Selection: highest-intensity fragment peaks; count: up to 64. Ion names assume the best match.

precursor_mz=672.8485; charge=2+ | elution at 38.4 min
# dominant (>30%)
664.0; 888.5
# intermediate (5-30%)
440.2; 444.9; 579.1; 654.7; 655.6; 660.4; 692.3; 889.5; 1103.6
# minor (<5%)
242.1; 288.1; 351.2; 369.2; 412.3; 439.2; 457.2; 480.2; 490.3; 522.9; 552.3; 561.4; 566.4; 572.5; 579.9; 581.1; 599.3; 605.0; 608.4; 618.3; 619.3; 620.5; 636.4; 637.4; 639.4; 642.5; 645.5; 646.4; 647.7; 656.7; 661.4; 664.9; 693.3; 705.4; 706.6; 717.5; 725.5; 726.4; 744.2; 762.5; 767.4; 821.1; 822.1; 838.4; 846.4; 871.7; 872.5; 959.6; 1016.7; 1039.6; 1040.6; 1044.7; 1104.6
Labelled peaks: y2 +LR = 288.1; y4 +SD = 490.3; y5 +A = 561.4; y6 +M = 692.3; y8 +PV = 888.5; y8^2 = 444.9; y10 +GA = 1016.7; y11 +S = 1103.6; y11^2 = 552.3; b5 = 457.2; b4-NH3 = 369.2; b5-H2O = 439.2; b5-NH3 = 440.2; b7-NH3 = 636.4; b9-NH3 = 838.4; b11-H2O = 1039.6; precursor-H2O^2 = 664.0; b7-NH3 isotope = 637.4; y6 isotope = 693.3; y8 isotope = 889.5; y11 isotope = 1104.6
First choice: QLSGAPVMASDLR
Confidence in the match: confident
Modified residues: none
Matched intensity: 65%
Backbone bonds with an ion: 7 of 12
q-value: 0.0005
Residues whose order the peaks leave open: Q1-L2, G4-A5, P6-V7, S10-D11, L12-R13

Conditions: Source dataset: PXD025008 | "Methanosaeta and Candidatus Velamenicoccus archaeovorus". Recorded for this sample: run type: fraction series; organism: Methanosaeta and Candidatus Velamenicoccus archaeovorus (enrichment culture); material: cells; medium: methanogenic medium with limonene as carbon source; fraction: gel slice 01. The protease used was trypsin. Acquired on LTQ Orbitrap Velos with CID. Expect fragment mass errors of up to 0.5 m/z.